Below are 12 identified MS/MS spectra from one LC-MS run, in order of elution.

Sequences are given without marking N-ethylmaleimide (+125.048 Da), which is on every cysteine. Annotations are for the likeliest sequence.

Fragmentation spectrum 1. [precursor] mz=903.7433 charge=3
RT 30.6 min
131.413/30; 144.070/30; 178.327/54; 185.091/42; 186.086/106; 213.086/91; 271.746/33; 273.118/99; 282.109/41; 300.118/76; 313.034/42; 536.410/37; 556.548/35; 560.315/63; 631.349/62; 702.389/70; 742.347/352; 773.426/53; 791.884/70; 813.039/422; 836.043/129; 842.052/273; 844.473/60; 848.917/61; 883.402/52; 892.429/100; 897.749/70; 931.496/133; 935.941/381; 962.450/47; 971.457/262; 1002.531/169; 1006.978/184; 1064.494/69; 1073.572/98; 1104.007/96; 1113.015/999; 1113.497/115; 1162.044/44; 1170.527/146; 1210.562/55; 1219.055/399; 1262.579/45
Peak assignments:
| m/z | ion |
|---|---|
| 560.315 | y6 |
| 631.349 | y7 +A |
| 702.389 | y8 +A |
| 773.426 | y9 +A |
| 844.473 | y10 +A |
| 931.496 | y11 +S |
| 1002.531 | y12 +A |
| 1073.572 | y13 +A |
| 791.884 | y18(2+) |
| 848.917 | y19(2+) +N |
| 892.429 | y20(2+) +S |
| 935.941 | y21(2+) +S |
| 971.457 | y22(2+) +A |
| 1006.978 | y23(2+) +A |
| 1064.494 | y24(2+) +D |
| 1113.015 | y25(2+) +P |
| 1170.527 | y26(2+) +D |
| 1219.055 | y27(2+) +P |
| 813.039 | y27(3+) |
| 1262.579 | y28(2+) +S |
| 842.052 | y28(3+) |
| 186.086 | b2 +AN |
| 273.118 | b3 +S |
| 962.450 | y22-H2O(2+) |
| 1104.007 | y25-H2O(2+) |
| 1210.562 | y27-NH3(2+) |
| 897.749 | precursor-H2O(3+) |
| 185.091 | int. SP |
| 213.086 | int. PD |
| 282.109 | int. SPD-H2O |
| 300.118 | int. SPD |
Match: ANSPDPDAASSNGNSNHAASAAAAGAGISR
How sure: 99%
Could also be: n/a
Backbone bonds with an ion: 19 of 29
Order not fixed by the main ion series: A1-N2, G13-H17, G25-R30

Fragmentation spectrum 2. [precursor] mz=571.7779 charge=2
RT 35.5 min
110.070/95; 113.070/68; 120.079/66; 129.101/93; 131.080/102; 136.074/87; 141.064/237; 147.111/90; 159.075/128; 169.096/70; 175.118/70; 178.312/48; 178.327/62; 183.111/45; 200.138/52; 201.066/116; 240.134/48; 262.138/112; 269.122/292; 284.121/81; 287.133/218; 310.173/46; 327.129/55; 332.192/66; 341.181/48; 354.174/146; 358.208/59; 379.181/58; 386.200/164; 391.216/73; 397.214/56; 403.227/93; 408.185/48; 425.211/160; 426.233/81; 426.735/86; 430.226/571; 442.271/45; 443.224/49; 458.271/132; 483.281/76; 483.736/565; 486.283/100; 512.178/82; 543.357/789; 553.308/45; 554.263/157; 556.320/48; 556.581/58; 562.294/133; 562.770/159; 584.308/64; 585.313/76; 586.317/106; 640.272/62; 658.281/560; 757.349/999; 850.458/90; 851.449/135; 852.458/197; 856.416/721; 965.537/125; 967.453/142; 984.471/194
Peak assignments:
| m/z | ion |
|---|---|
| 147.111 | y1 +K |
| 262.138 | y2 +D |
| 430.226 | y4 +PA |
| 658.281 | y5 +C |
| 757.349 | y6 +V |
| 379.181 | y6(2+) |
| 856.416 | y7 +V |
| 984.471 | y8 +Q |
| 159.075 | b2 +GT |
| 287.133 | b3 +Q |
| 386.200 | b4 +V |
| 129.101 | y1-H2O |
| 640.272 | y5-H2O |
| 967.453 | y8-NH3 |
| 483.736 | y8-H2O(2+) |
| 141.064 | b2-H2O |
| 269.122 | b3-H2O |
| 131.080 | a2 |
| 358.208 | a4 |
| 562.770 | precursor-H2O(2+) |
| 169.096 | int. PA |
| 284.121 | int. PAD |
| 512.178 | int. CPAD |
Match: GTQVVCPADK
How sure: 99%
Could also be: n/a
Backbone bonds with an ion: 7 of 9
Order not fixed by the main ion series: G1-T2, P7-A8

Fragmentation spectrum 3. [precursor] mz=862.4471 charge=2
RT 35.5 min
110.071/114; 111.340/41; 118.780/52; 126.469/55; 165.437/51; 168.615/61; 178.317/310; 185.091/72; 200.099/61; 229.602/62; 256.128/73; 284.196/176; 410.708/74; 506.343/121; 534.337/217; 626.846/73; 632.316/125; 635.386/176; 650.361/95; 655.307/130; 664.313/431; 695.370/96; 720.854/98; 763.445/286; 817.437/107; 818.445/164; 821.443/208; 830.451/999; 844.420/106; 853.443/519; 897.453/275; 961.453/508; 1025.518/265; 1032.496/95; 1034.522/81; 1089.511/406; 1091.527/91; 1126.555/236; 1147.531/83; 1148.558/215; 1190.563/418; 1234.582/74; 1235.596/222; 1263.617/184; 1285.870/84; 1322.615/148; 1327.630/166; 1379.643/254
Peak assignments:
| m/z | ion |
|---|---|
| 961.453 | y10 |
| 1032.496 | y11 +A |
| 1089.511 | y12 +G |
| 1190.563 | y13 +T |
| 1327.630 | y14 +H |
| 664.313 | y14(2+) |
| 720.854 | y15(2+) +I |
| 284.196 | b3 +IGI |
| 534.337 | b5 +IH |
| 635.386 | b6 +T |
| 763.445 | b8 +GA |
| 897.453 | y10-CH4SO |
| 1025.518 | y12-CH4SO |
| 1126.555 | y13-CH4SO |
| 1263.617 | y14-CH4SO |
| 632.316 | y14-CH4SO(2+) |
| 655.307 | y14-H2O(2+) |
| 506.343 | a5 |
| 830.451 | precursor-CH4SO(2+) |
| 853.443 | precursor-H2O(2+) |
| 110.071 | imm. H |
Match: IGIIHTGAPAGGM[Oxidation]NAATR
How sure: 90%
Could also be: n/a
Backbone bonds with an ion: 6 of 17
Order not fixed by the main ion series: I1-I3, P9-R18

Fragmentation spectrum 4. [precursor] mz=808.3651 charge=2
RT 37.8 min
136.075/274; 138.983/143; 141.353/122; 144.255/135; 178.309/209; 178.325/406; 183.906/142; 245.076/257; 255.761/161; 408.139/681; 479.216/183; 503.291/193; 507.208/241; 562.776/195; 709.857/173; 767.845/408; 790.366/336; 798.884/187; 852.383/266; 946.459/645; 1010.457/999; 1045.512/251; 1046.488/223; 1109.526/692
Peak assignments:
| m/z | ion |
|---|---|
| 503.291 | y4 |
| 852.383 | y7 +SM[Oxidation]D |
| 1010.457 | y9 +SA |
| 1109.526 | y10 +V |
| 245.076 | b2 +ED |
| 408.139 | b3 +Y |
| 507.208 | b4 +V |
| 946.459 | y9-CH4SO |
| 479.216 | a4 |
| 136.075 | imm. Y |
Match: EDYVVSASM[Oxidation]DQTVR
How sure: 90%
Could also be: n/a
Backbone bonds with an ion: 6 of 13
Order not fixed by the main ion series: E1-D2, S6-A7, S8-D10, Q11-R14

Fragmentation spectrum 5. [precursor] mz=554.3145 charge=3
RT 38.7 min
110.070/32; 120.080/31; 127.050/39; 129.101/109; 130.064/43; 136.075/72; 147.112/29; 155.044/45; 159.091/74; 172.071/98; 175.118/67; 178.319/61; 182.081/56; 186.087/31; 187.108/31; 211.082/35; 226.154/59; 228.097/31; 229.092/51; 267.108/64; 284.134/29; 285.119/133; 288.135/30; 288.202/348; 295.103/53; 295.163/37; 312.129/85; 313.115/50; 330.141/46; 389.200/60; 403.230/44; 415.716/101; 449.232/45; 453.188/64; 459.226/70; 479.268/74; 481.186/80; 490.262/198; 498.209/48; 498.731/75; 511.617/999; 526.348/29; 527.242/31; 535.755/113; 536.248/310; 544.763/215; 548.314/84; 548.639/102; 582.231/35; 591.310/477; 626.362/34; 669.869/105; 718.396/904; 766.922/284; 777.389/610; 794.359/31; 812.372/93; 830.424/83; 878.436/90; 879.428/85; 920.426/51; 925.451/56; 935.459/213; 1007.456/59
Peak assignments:
| m/z | ion |
|---|---|
| 175.118 | y1 +R |
| 669.869 | y13(2+) |
| 718.396 | y14(2+) +P |
| 479.268 | y14(3+) |
| 766.922 | y15(2+) +P |
| 511.617 | y15(3+) |
| 226.154 | b2 +KP |
| 548.314 | precursor-H2O(3+) |
| 548.639 | precursor-NH3(3+) |
| 186.087 | int. AGG |
Match: KPPSTAGGLMRPPVPR
How sure: 90%
Could also be: n/a
Backbone bonds with an ion: 4 of 15
Order not fixed by the main ion series: S4-P15
Probable second peptide in the scan: GNGTWTSDLR, charge 2, m/z 553.76; its peaks: b2 172.071, b3 229.092, y2 288.202, b4 330.141, y3 403.230, y4 490.262, y5 591.310, y6 777.389, y7 878.436, y8 935.459

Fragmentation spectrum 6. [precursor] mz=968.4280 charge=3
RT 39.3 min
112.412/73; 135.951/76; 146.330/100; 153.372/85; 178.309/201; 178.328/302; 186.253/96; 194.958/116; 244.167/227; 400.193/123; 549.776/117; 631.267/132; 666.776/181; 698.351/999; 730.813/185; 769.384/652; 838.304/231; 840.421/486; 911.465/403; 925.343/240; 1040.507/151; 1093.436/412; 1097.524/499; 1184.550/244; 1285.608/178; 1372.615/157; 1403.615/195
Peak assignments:
| m/z | ion |
|---|---|
| 244.167 | y2 +PK |
| 698.351 | y7 |
| 769.384 | y8 +A |
| 840.421 | y9 +A |
| 911.465 | y10 +A |
| 1040.507 | y11 +E |
| 1097.524 | y12 +G |
| 1184.550 | y13 +S |
| 1285.608 | y14 +T |
| 1372.615 | y15 +S |
| 838.304 | b8 |
| 925.343 | b9 +S |
| 1093.436 | b11 +PA |
| 1403.615 | b15 |
Match: M[Oxidation]FDGAGNESPAPAAAGASTSGEAAAPNGDAPK
How sure: 90%
Could also be: n/a
Backbone bonds with an ion: 14 of 31
Order not fixed by the main ion series: M1-E8, P10-A11, P12-A15, G16-A17, P26-A30, P31-K32

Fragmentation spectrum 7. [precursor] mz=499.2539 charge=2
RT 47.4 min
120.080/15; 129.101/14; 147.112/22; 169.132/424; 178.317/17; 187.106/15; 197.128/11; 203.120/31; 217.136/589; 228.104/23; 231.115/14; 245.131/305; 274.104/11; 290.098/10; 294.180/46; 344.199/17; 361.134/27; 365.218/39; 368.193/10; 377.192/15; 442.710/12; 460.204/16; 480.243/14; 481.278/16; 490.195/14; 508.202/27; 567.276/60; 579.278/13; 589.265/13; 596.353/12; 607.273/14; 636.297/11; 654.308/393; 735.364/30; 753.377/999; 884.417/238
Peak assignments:
| m/z | ion |
|---|---|
| 147.112 | y1 +K |
| 294.180 | y2 +F |
| 365.218 | y3 +A |
| 480.243 | y4 +D |
| 567.276 | y5 +S |
| 654.308 | y6 +S |
| 753.377 | y7 +V |
| 377.192 | y7(2+) |
| 884.417 | y8 +M |
| 442.710 | y8(2+) |
| 245.131 | b2 +LM |
| 344.199 | b3 +V |
| 129.101 | y1-H2O |
| 636.297 | y6-H2O |
| 735.364 | y7-H2O |
| 217.136 | a2 |
| 187.106 | int. VS |
| 203.120 | int. MV-CO |
| 231.115 | int. MV |
| 274.104 | int. SDA |
| 290.098 | int. SSD |
| 361.134 | int. SSDA |
| 120.080 | imm. F |
Match: LMVSSDAFK
How sure: 99%
Could also be: n/a
Backbone bonds with an ion: 8 of 8
Order not fixed by the main ion series: none

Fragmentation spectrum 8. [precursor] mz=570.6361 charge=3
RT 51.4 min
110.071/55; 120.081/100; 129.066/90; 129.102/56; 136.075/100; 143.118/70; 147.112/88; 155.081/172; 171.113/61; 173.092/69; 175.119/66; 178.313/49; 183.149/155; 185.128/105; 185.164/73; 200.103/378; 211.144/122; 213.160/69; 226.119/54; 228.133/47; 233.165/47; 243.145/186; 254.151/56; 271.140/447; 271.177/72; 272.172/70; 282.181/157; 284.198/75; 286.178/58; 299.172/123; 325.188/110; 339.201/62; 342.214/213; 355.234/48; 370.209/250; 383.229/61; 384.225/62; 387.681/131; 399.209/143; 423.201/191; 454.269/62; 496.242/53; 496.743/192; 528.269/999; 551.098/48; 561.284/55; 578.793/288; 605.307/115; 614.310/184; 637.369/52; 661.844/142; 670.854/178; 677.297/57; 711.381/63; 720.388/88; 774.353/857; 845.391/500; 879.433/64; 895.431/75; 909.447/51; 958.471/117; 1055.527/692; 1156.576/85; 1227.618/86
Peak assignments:
| m/z | ion |
|---|---|
| 175.119 | y1 +R |
| 399.209 | y3 +HS |
| 677.297 | y5 +YD |
| 774.353 | y6 +P |
| 387.681 | y6(2+) |
| 845.391 | y7 +A |
| 423.201 | y7(2+) |
| 958.471 | y8 +I |
| 1055.527 | y9 +P |
| 528.269 | y9(2+) |
| 1156.576 | y10 +T |
| 578.793 | y10(2+) |
| 1227.618 | y11 +A |
| 614.310 | y11(2+) |
| 670.854 | y12(2+) +I |
| 720.388 | y13(2+) +V |
| 129.066 | b2 +AG |
| 200.103 | b3 +A |
| 271.140 | b4 +A |
| 370.209 | b5 +V |
| 605.307 | y11-H2O(2+) |
| 661.844 | y12-H2O(2+) |
| 711.381 | y13-H2O(2+) |
| 637.369 | b8-H2O |
| 243.145 | a4 |
| 342.214 | a5 |
| 143.118 | int. AV-CO |
| 155.081 | int. AT-H2O |
| 171.113 | int. AV |
| 173.092 | int. AT |
| 183.149 | int. PI-CO |
| 185.128 | int. IA |
| 185.164 | int. VI-CO |
| 211.144 | int. PI |
| 213.160 | int. VI |
| 282.181 | int. PIA |
| 284.198 | int. AVI |
| 286.178 | int. IAT |
| 299.172 | int. GAAV |
| 355.234 | int. AAVI |
| 383.229 | int. IATP |
| 110.071 | imm. H |
| 136.075 | imm. Y |
Match: AGAAVIATPIAPYDHSR
How sure: 99%
Could also be: n/a
Backbone bonds with an ion: 13 of 16
Order not fixed by the main ion series: A1-G2, Y13-D14, H15-S16

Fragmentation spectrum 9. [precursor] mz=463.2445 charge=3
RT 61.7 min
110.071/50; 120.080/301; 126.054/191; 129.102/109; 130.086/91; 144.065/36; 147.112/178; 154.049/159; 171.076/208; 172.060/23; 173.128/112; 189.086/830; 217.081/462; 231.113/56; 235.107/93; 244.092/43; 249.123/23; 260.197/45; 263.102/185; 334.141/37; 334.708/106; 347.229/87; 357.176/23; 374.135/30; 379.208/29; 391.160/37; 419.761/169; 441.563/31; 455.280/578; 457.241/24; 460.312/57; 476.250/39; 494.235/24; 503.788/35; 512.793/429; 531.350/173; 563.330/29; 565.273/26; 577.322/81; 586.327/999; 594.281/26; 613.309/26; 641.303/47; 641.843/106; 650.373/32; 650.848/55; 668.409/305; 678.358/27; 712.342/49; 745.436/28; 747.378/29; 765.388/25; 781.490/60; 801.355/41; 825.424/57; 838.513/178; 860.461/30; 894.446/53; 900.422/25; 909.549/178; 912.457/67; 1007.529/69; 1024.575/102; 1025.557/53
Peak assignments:
| m/z | ion |
|---|---|
| 147.112 | y1 +K |
| 260.197 | y2 +I |
| 347.229 | y3 +S |
| 460.312 | y4 +L |
| 531.350 | y5 +A |
| 668.409 | y6 +H |
| 334.708 | y6(2+) |
| 781.490 | y7 +L |
| 838.513 | y8 +G |
| 419.761 | y8(2+) |
| 909.549 | y9 +A |
| 455.280 | y9(2+) |
| 1024.575 | y10 +D |
| 512.793 | y10(2+) |
| 586.327 | y11(2+) +F |
| 650.848 | y12(2+) +E |
| 217.081 | b2 +SE |
| 129.102 | y1-H2O |
| 130.086 | y1-NH3 |
| 503.788 | y10-H2O(2+) |
| 577.322 | y11-H2O(2+) |
| 641.843 | y12-H2O(2+) |
| 189.086 | a2 |
| 457.241 | precursor-H2O(3+) |
| 235.107 | int. FD-CO |
| 244.092 | int. DAG |
| 263.102 | int. FD |
| 334.141 | int. FDA |
| 357.176 | int. DAGL |
| 379.208 | int. AGLH |
| 391.160 | int. FDAG |
| 110.071 | imm. H |
| 120.080 | imm. F |
Match: SEFDAGLHALSIK
How sure: 99%
Could also be: n/a
Backbone bonds with an ion: 12 of 12
Order not fixed by the main ion series: none

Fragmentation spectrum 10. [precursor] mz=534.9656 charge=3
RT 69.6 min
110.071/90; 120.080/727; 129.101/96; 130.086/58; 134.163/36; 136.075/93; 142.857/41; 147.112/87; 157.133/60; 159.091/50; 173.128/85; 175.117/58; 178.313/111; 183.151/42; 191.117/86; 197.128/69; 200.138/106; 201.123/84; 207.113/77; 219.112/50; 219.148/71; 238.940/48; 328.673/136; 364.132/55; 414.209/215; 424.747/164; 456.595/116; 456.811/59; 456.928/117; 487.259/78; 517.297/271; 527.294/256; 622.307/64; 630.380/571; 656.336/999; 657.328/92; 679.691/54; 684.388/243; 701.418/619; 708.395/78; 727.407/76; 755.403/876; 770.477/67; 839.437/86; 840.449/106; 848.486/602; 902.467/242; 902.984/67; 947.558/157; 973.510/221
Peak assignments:
| m/z | ion |
|---|---|
| 147.112 | y1 +K |
| 517.297 | y4 +EQL |
| 630.380 | y5 +L |
| 701.418 | y6 +A |
| 848.486 | y7 +F |
| 424.747 | y7(2+) |
| 947.558 | y8 +V |
| 414.209 | b3 +REQ |
| 527.294 | b4 +L |
| 656.336 | b5 +E |
| 328.673 | b5(2+) |
| 755.403 | b6 +V |
| 902.467 | b7 +F |
| 973.510 | b8 +A |
| 487.259 | b8(2+) |
| 129.101 | y1-H2O |
| 130.086 | y1-NH3 |
| 684.388 | y6-NH3 |
| 727.407 | a6 |
| 191.117 | int. FA-CO |
| 219.112 | int. FA |
| 120.080 | imm. F |
Match: REQLEVFALEQLK
How sure: 99%
Could also be: n/a
Backbone bonds with an ion: 8 of 12
Order not fixed by the main ion series: R1-Q3, E10-L12

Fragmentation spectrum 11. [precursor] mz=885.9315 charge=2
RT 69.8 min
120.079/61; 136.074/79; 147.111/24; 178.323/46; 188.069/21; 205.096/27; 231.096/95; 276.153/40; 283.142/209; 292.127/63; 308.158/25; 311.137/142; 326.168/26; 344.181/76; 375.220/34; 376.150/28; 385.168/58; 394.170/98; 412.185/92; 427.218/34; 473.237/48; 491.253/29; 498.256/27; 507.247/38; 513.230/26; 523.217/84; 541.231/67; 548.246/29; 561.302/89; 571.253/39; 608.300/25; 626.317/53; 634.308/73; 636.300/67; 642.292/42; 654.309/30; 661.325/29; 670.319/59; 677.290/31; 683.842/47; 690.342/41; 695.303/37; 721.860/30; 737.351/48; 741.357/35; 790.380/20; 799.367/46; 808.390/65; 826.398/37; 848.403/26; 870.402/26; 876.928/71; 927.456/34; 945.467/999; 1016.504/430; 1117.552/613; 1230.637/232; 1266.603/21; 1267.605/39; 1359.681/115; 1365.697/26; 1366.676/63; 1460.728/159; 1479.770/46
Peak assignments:
| m/z | ion |
|---|---|
| 147.111 | y1 +K |
| 276.153 | y2 +E |
| 375.220 | y3 +V |
| 561.302 | y4 +W |
| 690.342 | y5 +E |
| 848.403 | y7 +SA |
| 945.467 | y8 +P |
| 473.237 | y8(2+) |
| 1016.504 | y9 +A |
| 1117.552 | y10 +T |
| 1230.637 | y11 +L |
| 1359.681 | y12 +E |
| 1460.728 | y13 +T |
| 311.137 | b2 +FY |
| 412.185 | b3 +T |
| 541.231 | b4 +E |
| 654.309 | b5 +L |
| 826.398 | b7 +TA |
| 927.456 | y8-H2O |
| 721.860 | y13-H2O(2+) |
| 394.170 | b3-H2O |
| 523.217 | b4-H2O |
| 636.300 | b5-H2O |
| 737.351 | b6-H2O |
| 808.390 | b7-H2O |
| 283.142 | a2 |
| 513.230 | a4 |
| 626.317 | a5 |
| 876.928 | precursor-H2O(2+) |
| 231.096 | int. TE |
| 326.168 | int. TEL-H2O |
| 344.181 | int. TEL |
| 385.168 | int. PSAE |
| 507.247 | int. YTEL |
| 571.253 | int. PSAEW |
| 670.319 | int. PSAEWV |
| 120.079 | imm. F |
| 136.074 | imm. Y |
Match: FYTELTAPSAEWVEK
How sure: 99%
Could also be: n/a
Backbone bonds with an ion: 12 of 14
Order not fixed by the main ion series: F1-Y2, S9-A10

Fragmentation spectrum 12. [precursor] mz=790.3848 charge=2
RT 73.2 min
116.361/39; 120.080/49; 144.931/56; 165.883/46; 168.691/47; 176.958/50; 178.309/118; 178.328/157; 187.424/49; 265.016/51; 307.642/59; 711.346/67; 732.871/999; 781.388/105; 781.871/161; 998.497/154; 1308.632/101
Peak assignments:
| m/z | ion |
|---|---|
| 711.346 | y5 |
| 998.497 | y8 +STV |
| 1308.632 | y10 +FY |
| 732.871 | y11(2+) +R |
| 781.388 | precursor-H2O(2+) |
| 781.871 | precursor-NH3(2+) |
| 120.080 | imm. F |
Match: DRFYSTVQNFFR
How sure: 90%
Could also be: n/a
Backbone bonds with an ion: 4 of 11
Order not fixed by the main ion series: F3-Y4, S5-V7, Q8-R12

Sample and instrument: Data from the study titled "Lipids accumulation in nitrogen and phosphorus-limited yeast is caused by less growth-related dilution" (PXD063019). The study's record names Yarrowia lipolytica and Rhodotorula toruloides. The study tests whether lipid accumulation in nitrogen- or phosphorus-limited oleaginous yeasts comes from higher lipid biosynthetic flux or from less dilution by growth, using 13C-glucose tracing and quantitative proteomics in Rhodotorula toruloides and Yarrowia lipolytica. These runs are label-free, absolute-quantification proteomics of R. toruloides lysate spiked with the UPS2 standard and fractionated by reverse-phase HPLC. The sample: strain: IFO0880; material: cells; method: label-free data-dependent acquisition, Orbitrap Fusion Lumos. Proteolysis: trypsin. Precursor fragmentation: HCD.